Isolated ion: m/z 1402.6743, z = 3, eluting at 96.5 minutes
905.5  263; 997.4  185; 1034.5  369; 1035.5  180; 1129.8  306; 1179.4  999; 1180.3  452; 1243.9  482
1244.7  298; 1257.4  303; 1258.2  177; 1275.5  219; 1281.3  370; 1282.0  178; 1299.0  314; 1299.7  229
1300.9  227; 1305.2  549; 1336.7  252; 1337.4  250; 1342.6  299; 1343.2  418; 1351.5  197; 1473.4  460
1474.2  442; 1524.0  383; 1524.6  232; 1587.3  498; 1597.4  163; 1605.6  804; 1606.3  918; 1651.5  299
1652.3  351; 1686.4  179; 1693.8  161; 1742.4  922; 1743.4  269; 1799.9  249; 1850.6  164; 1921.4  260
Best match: [TMTpro]-VSDTVVEPYNATLSVHQLVENTDETYC[Carbamidomethyl]IDNEALY, probability 90%
Precursor mass error: +1.2 ppm
Share of listed intensity explained: 44%
Bond coverage: 11 of 33
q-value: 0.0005
Stretches of unproven order: V1-V6, P8-L13, S14-L18, D23-E24, C27-Y34
Peak identities:
905.5  263 b6; 997.4  185 y8; 1034.5  369 b7; 1035.5  180 b7+i; 1129.8  306 b18^2; 1179.4  999 b19^2; 1180.3  452 unassigned; 1243.9  482 b20^2
1244.7  298 unassigned; 1257.4  303 y21^2; 1258.2  177 unassigned; 1275.5  219 unassigned; 1281.3  370 unassigned; 1282.0  178 unassigned; 1299.0  314 unassigned; 1299.7  229 unassigned
1300.9  227 unassigned; 1305.2  549 unassigned; 1336.7  252 unassigned; 1337.4  250 unassigned; 1342.6  299 unassigned; 1343.2  418 unassigned; 1351.5  197 b22^2; 1473.4  460 b24^2
1474.2  442 unassigned; 1524.0  383 b25^2; 1524.6  232 unassigned; 1587.3  498 unassigned; 1597.4  163 unassigned; 1605.6  804 b26^2; 1606.3  918 y13; 1651.5  299 y28^2
1652.3  351 unassigned; 1686.4  179 unassigned; 1693.8  161 b13; 1742.4  922 unassigned; 1743.4  269 unassigned; 1799.9  249 unassigned; 1850.6  164 unassigned; 1921.4  260 unassigned

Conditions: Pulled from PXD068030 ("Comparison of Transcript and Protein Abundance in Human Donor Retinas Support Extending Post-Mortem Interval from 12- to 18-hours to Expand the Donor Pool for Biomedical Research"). Origin (species): Homo sapiens. Proteolysis was carried out with trypsin. Instrument used: Orbitrap Eclipse. Fragmentation used: CID. Expect fragment mass errors of up to 0.5 m/z.